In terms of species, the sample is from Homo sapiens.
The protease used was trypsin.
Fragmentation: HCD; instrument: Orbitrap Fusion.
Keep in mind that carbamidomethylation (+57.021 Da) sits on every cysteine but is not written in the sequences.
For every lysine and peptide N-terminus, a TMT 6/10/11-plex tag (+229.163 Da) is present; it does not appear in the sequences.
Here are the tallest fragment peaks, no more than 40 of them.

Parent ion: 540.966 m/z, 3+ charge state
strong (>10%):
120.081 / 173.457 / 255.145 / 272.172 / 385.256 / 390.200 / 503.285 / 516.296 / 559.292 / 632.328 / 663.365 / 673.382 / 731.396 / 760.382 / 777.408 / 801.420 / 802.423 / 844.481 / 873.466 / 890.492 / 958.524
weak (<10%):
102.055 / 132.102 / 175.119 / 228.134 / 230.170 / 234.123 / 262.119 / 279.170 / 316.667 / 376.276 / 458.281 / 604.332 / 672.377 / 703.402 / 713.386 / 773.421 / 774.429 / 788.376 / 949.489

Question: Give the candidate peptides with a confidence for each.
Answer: CLEVLNFMLPR
Conf.: 99%

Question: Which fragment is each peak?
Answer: E immonium = 102.055; F immonium = 120.081; y1 = 175.119; internal-LN = 228.134; tag ion = 230.170; internal-NF-CO = 234.123; y2-NH3 = 255.145; internal-NF = 262.119; y2 = 272.172; y3 = 385.256; b1 = 390.200; b2 = 503.285; y4 = 516.296; a3 = 604.332; b3 = 632.328; y5 = 663.365; a4 = 703.402; b4-H2O = 713.386; b4 = 731.396; y6-NH3 = 760.382; y6 = 777.408; b5 = 844.481; y7-NH3 = 873.466; y7 = 890.492; b6 = 958.524

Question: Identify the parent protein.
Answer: Dynein axonemal heavy chain 6 (DNAH6, Q9C0G6), residues 690 to 700.